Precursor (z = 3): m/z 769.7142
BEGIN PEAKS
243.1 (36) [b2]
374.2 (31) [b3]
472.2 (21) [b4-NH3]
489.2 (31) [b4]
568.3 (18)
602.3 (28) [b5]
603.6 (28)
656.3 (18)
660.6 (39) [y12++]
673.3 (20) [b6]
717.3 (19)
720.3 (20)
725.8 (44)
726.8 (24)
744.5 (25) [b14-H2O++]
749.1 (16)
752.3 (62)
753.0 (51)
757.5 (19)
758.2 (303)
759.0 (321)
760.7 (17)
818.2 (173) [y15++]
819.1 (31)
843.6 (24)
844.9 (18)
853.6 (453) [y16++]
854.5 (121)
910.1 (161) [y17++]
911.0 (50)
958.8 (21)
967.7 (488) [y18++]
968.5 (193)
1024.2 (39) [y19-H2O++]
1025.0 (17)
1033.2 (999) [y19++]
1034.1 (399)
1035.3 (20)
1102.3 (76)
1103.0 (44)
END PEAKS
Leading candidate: NQMDIATTLLEFGARPDAESK (0.90)
Mods: none; Elemental formula: C98H159N27O35S; Theoretical neutral mass: 2306.1213 Da; Precursor mass error: -0.2 ppm; Source protein: Ankyrin-2 (CGI_10019530, K1Q086); Residues whose order the peaks leave open: N1-Q2, T7-L9, L10-K21

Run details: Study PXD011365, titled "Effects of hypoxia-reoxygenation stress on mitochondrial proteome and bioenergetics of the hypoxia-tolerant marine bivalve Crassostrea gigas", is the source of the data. Source organism: Magallana gigas. Sample details: material: gill mitochondria; extract: phosphoprotein-enriched mitochondrial proteins. The protease here was trypsin. The spectra were recorded with CID fragmentation. The fragment scans are low resolution (about ±0.5 m/z).